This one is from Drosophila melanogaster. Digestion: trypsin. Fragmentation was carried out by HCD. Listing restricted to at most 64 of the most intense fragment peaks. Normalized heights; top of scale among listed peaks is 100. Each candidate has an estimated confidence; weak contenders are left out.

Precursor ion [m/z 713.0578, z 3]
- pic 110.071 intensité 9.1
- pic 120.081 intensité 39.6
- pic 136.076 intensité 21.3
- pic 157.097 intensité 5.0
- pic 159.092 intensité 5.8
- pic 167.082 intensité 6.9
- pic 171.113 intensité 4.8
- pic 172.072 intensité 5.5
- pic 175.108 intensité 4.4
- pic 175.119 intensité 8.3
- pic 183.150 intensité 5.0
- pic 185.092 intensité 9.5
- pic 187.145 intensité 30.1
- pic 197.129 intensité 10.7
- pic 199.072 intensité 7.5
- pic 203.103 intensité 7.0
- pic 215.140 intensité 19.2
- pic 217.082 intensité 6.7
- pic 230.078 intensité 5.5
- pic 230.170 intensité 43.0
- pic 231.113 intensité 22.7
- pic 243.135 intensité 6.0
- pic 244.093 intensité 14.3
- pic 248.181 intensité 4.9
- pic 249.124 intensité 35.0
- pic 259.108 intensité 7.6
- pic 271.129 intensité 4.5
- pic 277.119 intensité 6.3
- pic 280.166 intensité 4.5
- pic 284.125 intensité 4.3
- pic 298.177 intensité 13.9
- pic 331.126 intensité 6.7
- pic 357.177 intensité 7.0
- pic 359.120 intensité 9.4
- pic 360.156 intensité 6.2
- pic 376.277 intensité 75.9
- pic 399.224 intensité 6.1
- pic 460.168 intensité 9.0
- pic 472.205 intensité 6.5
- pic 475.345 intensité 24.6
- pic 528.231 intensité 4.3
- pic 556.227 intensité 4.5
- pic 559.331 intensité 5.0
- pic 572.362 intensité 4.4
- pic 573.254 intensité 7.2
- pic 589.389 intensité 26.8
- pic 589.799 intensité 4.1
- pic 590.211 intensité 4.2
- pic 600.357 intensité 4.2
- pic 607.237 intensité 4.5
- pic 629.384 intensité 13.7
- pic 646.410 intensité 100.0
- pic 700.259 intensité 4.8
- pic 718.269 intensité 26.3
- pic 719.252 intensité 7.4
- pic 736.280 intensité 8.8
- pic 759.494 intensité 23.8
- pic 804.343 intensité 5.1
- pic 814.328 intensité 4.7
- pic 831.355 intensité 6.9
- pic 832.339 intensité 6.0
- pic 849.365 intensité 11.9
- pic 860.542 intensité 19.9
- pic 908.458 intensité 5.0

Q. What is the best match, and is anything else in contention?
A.
1. EFTDNELITTLTIGNVK(+229.16) (99%)

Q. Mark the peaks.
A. y1 376.277 | y2 475.345 | y3 589.389 | y4 646.410 | y5 759.494 | y6 860.542 | b2 277.119 | b5 607.237 | b6 736.280 | b7 849.365 | y3-NH3 572.362 | y4-NH3 629.384 | b2-H2O 259.108 | b3-H2O 360.156 | b5-NH3 590.211 | b6-H2O 718.269 | b6-NH3 719.252 | b7-H2O 831.355 | b7-NH3 832.339 | a2 249.124 | IG internal 171.113 | GN internal 172.072 | TT-CO internal 175.108 | TT-H2O internal 185.092 | IT-CO internal 187.145 | IT-H2O internal 197.129 | TD-H2O internal 199.072 | TT internal 203.103 | IT internal 215.140 | TD internal 217.082 | DN internal 230.078 | EL internal 243.135 | NE internal 244.093 | TDN internal 331.126 | NEL internal 357.177 | DNE internal 359.120 | TDNE internal 460.168 | DNEL internal 472.205 | imm F 120.081 | cleaved tag 230.170

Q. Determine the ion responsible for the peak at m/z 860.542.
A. m/z 860.542: y6, the last 6 residues (TIGNVK), charge 1+.

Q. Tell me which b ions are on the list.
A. b2, b5, b6 and b7.

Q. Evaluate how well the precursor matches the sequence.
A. By calculation the m/z is 713.0578, which means an error of -0.1 ppm.

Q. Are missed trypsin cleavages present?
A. Missed sites: 0.